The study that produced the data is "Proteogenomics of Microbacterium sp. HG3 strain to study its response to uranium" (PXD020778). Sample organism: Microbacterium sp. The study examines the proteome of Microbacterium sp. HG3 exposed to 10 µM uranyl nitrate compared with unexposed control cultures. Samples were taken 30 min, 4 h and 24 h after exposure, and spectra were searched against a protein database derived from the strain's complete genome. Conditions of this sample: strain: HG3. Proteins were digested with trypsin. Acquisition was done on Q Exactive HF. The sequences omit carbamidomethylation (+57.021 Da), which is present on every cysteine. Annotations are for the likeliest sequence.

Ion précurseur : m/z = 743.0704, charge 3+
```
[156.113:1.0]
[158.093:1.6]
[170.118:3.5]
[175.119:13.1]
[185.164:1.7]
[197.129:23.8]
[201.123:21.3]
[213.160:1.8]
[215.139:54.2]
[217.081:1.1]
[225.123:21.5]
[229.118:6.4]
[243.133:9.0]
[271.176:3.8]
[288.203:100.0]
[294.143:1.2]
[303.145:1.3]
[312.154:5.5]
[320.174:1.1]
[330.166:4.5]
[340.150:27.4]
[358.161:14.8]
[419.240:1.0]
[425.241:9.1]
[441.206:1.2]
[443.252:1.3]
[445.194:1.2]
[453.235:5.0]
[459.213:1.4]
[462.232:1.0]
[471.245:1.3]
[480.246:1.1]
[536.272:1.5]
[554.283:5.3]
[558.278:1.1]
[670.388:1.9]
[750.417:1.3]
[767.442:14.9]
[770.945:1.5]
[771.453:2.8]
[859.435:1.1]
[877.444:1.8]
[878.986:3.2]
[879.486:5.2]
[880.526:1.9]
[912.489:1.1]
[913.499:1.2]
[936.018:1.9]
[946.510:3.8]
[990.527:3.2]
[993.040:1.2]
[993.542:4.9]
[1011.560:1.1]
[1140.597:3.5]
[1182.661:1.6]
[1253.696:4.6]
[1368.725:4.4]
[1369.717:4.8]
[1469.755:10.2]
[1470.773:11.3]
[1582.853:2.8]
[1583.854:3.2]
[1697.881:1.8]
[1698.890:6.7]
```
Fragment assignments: 158.093 = y1-NH3, 175.119 = y1, 201.123 = internal-LD-CO, 215.139 = a2, 217.081 = internal-TD, 225.123 = b2-H2O, 229.118 = internal-LD, 243.133 = b2, 271.176 = y2-NH3, 288.203 = y2, 320.174 = internal-YR, 330.166 = a3, 340.150 = b3-H2O, 358.161 = b3, 419.240 = internal-VYR, 443.252 = a4, 445.194 = internal-DITD, 453.235 = b4-H2O, 471.245 = b4, 480.246 = internal-PGPLD, 554.283 = b5-H2O, 670.388 = y6, 750.417 = y7-NH3, 767.442 = y7, 770.945 = y13++, 771.453 = y13++ iso1, 878.986 = y15++, 879.486 = y15++ iso1, 880.526 = y8, 993.040 = y17++, 1182.661 = y10-NH3
Proposed peptide: ELDITDLEVYRLPGPLDLR
Confidence: confident
Mods: none; Formula: C100H163N25O32; Share of listed intensity explained: 72%; Cleavages seen: 9 of 18; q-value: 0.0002; Residues whose order the peaks leave open: E1-L2, T5-D6, L7-R11, G14-D17